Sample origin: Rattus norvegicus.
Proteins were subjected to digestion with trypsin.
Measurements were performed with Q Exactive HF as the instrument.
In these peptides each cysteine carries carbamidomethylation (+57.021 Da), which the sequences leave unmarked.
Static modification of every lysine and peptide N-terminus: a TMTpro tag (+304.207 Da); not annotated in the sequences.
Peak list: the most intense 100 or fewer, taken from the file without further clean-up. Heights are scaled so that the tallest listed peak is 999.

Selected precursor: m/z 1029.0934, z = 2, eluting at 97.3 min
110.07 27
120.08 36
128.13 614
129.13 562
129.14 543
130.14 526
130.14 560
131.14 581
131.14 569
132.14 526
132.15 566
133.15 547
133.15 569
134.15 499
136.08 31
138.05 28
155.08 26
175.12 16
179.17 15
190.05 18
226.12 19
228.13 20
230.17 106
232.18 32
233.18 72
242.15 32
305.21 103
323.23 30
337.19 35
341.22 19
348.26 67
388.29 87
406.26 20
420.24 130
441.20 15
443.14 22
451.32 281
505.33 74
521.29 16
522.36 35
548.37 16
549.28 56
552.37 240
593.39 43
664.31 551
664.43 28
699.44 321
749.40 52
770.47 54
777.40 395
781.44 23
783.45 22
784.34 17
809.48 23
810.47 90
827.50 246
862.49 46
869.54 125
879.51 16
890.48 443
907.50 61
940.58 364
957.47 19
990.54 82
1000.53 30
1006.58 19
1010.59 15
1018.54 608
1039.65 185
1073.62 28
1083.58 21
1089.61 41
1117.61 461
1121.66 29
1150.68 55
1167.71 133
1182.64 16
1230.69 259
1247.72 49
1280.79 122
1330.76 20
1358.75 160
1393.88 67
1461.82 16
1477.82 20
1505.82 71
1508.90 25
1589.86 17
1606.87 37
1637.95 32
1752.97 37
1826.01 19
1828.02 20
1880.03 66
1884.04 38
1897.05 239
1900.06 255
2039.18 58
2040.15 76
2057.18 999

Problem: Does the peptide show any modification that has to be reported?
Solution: Nope.

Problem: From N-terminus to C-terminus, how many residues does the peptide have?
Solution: 12 residues in total.

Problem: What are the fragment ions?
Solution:
m/z 451.32: y1
m/z 552.37: y2
m/z 699.44: y3
m/z 827.50: y4
m/z 940.58: y5
m/z 1039.65: y6
m/z 1167.71: y7
m/z 1280.79: y8
m/z 1393.88: y9
m/z 1508.90: y10
m/z 1637.95: y11
m/z 420.24: b1
m/z 549.28: b2
m/z 664.31: b3
m/z 777.40: b4
m/z 890.48: b5
m/z 1018.54: b6
m/z 1117.61: b7
m/z 1230.69: b8
m/z 1358.75: b9
m/z 1505.82: b10
m/z 1606.87: b11
m/z 809.48: y4-H2O
m/z 810.47: y4-NH3
m/z 1150.68: y7-NH3
m/z 1000.53: b6-H2O
m/z 521.29: a2
m/z 749.40: a4
m/z 862.49: a5
m/z 990.54: a6
m/z 1089.61: a7
m/z 1330.76: a9
m/z 1477.82: a10
m/z 2057.18: precursor
m/z 228.13: int QV
m/z 242.15: int LQ
m/z 341.22: int LQV
m/z 120.08: F immonium
m/z 305.21: whole tag
m/z 128.13: reporter
m/z 129.13: reporter
m/z 129.14: reporter
m/z 130.14: reporter
m/z 130.14: reporter
m/z 131.14: reporter
m/z 131.14: reporter
m/z 132.14: reporter
m/z 132.15: reporter
m/z 133.15: reporter
m/z 133.15: reporter
m/z 134.15: reporter

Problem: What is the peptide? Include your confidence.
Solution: DEDILQVLQFTK [99%]